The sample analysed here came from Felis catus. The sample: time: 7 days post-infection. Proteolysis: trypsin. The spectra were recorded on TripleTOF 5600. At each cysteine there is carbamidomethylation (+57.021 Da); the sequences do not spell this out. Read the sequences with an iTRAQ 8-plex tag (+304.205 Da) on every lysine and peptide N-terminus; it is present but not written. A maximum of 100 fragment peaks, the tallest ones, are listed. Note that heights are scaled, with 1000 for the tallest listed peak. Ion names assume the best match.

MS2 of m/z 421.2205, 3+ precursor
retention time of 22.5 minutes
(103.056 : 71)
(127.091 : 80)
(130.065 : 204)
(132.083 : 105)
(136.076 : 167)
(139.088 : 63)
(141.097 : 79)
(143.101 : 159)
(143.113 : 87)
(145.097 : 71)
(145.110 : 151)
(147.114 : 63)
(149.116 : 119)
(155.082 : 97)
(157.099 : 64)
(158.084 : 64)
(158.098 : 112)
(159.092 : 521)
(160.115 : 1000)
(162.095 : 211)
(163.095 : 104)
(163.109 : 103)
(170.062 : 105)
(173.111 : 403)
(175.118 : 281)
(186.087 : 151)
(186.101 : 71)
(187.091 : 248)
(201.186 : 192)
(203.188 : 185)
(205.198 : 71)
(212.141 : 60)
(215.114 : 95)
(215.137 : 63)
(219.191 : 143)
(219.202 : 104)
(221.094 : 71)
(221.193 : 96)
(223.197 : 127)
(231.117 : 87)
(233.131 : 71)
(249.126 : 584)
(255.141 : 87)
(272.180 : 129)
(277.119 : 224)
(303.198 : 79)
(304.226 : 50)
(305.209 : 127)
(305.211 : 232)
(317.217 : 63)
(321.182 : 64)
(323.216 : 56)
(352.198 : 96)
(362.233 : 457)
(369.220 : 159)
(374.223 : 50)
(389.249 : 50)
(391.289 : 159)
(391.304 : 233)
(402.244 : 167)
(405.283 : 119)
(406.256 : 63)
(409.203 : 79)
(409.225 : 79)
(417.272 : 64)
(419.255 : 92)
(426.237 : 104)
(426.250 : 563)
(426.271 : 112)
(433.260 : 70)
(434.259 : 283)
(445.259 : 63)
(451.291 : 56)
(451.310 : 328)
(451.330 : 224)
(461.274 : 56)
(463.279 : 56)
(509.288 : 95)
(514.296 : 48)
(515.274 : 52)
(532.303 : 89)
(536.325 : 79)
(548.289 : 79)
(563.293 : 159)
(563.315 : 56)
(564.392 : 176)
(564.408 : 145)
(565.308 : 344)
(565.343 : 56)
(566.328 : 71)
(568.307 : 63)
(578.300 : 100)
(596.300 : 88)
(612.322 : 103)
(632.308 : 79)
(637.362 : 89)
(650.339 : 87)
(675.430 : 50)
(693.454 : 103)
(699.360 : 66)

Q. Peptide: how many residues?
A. Length: 8 residues.

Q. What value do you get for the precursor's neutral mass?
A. In daltons, 1260.640, from (m/z − 1.00728) × 3.

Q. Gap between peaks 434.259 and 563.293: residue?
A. The interval measures 129.034 and matches glutamate (E), residue mass 129.043.

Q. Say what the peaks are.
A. 175.118 is y1, 369.220 is y3, 426.250 is y4, 612.322 is y5, 699.360 is y6, 434.259 is b1, 563.293 is b2, 650.339 is b3, 255.141 is y2-NH3, 352.198 is y3-NH3, 409.225 is y4-NH3, 632.308 is b3-H2O, 406.256 is a1, 159.092 is imm W, 305.211 is tag ion

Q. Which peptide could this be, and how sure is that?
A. EESWGPPR, 99%

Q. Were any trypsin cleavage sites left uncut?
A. The peptide contains none.

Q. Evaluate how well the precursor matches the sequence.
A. The calculated value is m/z 421.2208, and the resulting error is -0.7 ppm.

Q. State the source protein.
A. Eukaryotic translation initiation factor 3 subunit A (EIF3A, A0ABI7WQT7), residues 1147 to 1154.

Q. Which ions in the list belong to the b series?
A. b1, b2 and b3.